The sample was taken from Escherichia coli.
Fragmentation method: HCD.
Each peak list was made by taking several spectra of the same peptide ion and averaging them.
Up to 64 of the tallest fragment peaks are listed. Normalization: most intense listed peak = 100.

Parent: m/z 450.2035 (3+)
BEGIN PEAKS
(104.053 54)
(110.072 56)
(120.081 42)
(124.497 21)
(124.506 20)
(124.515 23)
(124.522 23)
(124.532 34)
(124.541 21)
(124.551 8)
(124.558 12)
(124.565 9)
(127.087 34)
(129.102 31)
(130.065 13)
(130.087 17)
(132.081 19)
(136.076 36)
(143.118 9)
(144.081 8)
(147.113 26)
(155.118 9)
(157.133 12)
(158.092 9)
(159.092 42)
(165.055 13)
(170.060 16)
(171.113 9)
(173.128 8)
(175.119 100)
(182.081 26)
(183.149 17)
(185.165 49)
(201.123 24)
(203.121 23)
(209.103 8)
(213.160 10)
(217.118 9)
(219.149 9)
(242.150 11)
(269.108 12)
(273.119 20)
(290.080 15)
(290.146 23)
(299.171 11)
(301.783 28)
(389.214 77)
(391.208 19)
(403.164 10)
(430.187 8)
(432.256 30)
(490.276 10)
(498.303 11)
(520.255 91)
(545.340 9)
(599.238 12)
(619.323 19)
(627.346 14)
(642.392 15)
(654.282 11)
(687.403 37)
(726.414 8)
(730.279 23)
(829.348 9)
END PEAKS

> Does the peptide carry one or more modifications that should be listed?
None.

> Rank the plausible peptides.
#1 WMHSGMVMVDR 0.99

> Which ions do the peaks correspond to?
175.119 y1
290.146 y2
389.214 y3
520.255 y4
619.323 y5
599.238 b5
730.279 b6
829.348 b7
158.092 y1-NH3
273.119 y2-NH3
104.053 immonium M
110.072 immonium H
159.092 immonium W

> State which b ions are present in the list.
b5, b6 and b7.

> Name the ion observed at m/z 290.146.
The ion observed at m/z 290.146 is y2. It represents the last 2 residues (DR), charge 1+.